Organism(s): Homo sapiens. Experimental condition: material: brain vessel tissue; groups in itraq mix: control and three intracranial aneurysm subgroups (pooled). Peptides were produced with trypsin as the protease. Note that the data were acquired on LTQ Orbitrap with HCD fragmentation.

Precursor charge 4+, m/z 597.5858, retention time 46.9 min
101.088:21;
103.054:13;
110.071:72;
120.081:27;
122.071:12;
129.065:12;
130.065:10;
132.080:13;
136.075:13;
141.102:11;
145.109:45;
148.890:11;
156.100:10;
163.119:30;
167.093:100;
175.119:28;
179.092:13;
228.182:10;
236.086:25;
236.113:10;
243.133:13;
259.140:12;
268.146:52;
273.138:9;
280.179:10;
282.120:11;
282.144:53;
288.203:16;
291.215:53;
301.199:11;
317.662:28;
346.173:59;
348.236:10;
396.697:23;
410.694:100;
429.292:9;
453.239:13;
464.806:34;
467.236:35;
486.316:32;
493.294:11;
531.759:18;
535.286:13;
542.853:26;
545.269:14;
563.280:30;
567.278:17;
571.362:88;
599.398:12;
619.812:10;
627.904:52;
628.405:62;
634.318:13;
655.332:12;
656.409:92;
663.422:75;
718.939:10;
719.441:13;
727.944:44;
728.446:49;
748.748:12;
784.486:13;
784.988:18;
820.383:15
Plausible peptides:
- [iTRAQ4plex]-HSH[Carbamidomethyl]AGELEALGGVK[iTRAQ4plex]PAVLTR | about even
- [iTRAQ4plex]-H[Carbamidomethyl]SHAGELEALGGVK[iTRAQ4plex]PAVLTR | less likely
The site of the modification is ambiguous.
Measured neutral mass: 2386.314 Da
Peak identities for the leading candidate:
101.088:21 n/a;
103.054:13 n/a;
110.071:72 immonium H;
120.081:27 n/a;
122.071:12 n/a;
129.065:12 internal AG;
130.065:10 n/a;
132.080:13 n/a;
136.075:13 n/a;
141.102:11 n/a;
145.109:45 intact tag;
148.890:11 n/a;
156.100:10 n/a;
163.119:30 n/a;
167.093:100 n/a;
175.119:28 y1;
179.092:13 n/a;
228.182:10 n/a;
236.086:25 n/a;
236.113:10 n/a;
243.133:13 internal EL;
259.140:12 y2-NH3;
268.146:52 n/a;
273.138:9 b3-H2O++;
280.179:10 y5++;
282.120:11 internal SH[Carbamidomethyl];
282.144:53 b3++;
288.203:16 n/a;
291.215:53 n/a;
301.199:11 n/a;
317.662:28 b4++;
346.173:59 b5++;
348.236:10 n/a;
396.697:23 n/a;
410.694:100 b6++;
429.292:9 internal GVK[iTRAQ4plex];
453.239:13 n/a;
464.806:34 y7++;
467.236:35 b7++;
486.316:32 internal GGVK[iTRAQ4plex];
493.294:11 n/a;
531.759:18 b8++;
535.286:13 a3;
542.853:26 y9++;
545.269:14 b3-H2O;
563.280:30 b3;
567.278:17 b9++;
571.362:88 y10++;
599.398:12 n/a;
619.812:10 n/a;
627.904:52 y11++;
628.405:62 y11++ 13C;
634.318:13 b4;
655.332:12 n/a;
656.409:92 y6;
663.422:75 y12++;
718.939:10 y13-H2O++;
719.441:13 y13-H2O++ 13C;
727.944:44 y13++;
728.446:49 y13++ 13C;
748.748:12 n/a;
784.486:13 y14++;
784.988:18 y14++ 13C;
820.383:15 b6